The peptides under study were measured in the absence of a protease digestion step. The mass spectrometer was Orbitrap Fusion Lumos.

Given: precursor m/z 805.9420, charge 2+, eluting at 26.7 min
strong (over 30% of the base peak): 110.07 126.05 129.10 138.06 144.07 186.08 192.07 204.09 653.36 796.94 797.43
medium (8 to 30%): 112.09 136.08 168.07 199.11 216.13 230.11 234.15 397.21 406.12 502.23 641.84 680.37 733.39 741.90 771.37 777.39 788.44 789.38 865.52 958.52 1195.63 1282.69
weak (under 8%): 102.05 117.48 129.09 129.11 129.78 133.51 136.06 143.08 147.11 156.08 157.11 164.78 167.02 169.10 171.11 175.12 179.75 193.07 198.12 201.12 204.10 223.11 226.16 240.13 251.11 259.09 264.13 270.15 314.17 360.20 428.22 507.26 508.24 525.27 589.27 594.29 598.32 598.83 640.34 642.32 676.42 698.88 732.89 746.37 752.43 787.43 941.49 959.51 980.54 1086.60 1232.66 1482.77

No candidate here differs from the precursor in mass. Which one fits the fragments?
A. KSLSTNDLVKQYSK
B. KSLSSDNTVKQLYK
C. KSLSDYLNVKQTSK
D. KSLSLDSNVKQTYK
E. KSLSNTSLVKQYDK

It is A, KSLSTNDLVKQYSK. b and y ions matched: 18 for A, 8 for B, 9 for C, 8 for D and 9 for E.

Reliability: 99%
Matched peaks:
* 129.10 = y1-H2O+
* 797.43 = p-NH3++
* 653.36 = y5+
* 796.94 = p-H2O++
* 136.08 = imm. Y
* 397.21 = y3+
* 958.52 = b9+
* 234.15 = y2+
* 741.90 = y13++
* 865.52 = y7+
* 1195.63 = y10+
* 199.11 = b2-NH3+
* 216.13 = b2+
* 641.84 = y11++
* 733.39 = y13-NH3++
* 680.37 = b12-H2O++
* 1086.60 = b10+
* 525.27 = y4+
* 508.24 = y4-NH3+
* 746.37 = b7+
* 980.54 = y8+
* 1482.77 = y13+
* 752.43 = y6+
* 507.26 = y4-H2O+
* 598.83 = b11-H2O++
* 732.89 = b13++
* 941.49 = b9-NH3+
* 147.11 = y1+
* 598.32 = y10++
* 198.12 = b2-H2O+